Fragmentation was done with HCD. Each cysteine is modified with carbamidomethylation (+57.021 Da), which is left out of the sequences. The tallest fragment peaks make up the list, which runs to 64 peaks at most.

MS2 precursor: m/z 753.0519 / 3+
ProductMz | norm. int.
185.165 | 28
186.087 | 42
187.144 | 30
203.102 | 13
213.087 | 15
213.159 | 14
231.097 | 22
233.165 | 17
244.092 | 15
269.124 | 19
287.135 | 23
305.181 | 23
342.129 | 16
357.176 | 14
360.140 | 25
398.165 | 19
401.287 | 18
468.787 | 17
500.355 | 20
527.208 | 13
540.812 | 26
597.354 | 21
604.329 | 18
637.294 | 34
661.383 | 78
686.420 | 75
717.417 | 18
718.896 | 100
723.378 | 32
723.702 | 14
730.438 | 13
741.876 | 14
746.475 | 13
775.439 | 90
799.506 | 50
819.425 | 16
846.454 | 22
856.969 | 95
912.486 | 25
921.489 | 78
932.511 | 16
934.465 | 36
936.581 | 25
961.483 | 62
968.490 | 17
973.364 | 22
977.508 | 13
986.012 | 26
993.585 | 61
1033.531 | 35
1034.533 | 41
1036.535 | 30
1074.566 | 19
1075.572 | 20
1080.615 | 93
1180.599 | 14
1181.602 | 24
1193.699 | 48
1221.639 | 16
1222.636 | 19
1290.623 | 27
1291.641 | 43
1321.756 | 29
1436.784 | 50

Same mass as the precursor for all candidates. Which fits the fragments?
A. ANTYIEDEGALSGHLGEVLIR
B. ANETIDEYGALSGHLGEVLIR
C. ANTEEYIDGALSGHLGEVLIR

Option C: ANTEEYIDGALSGHLGEVLIR.

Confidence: 99%
Assigned peaks: y3 401.29; y4 500.36; y6 686.42; y7 799.51; y8^2 468.79; y9 993.59; y10 1080.62; y10^2 540.81; y11 1193.70; y11^2 597.35; y13 1321.76; y13^2 661.38; y14 1436.78; y14^2 718.90; y15^2 775.44; y16^2 856.97; y17^2 921.49; y18^2 986.01; y19^2 1036.54; b2 186.09; b3 287.14; y17-18^2 912.49; y18-17^2 977.51; b3-18 269.12; b4-18 398.17; b5-18 527.21; VL-28 internal 185.17; TE-28 internal 203.10; TE-18 internal 213.09; VL internal 213.16; TE internal 231.10; DGA internal 244.09; TEE-18 internal 342.13; IDGA internal 357.18; TEE internal 360.14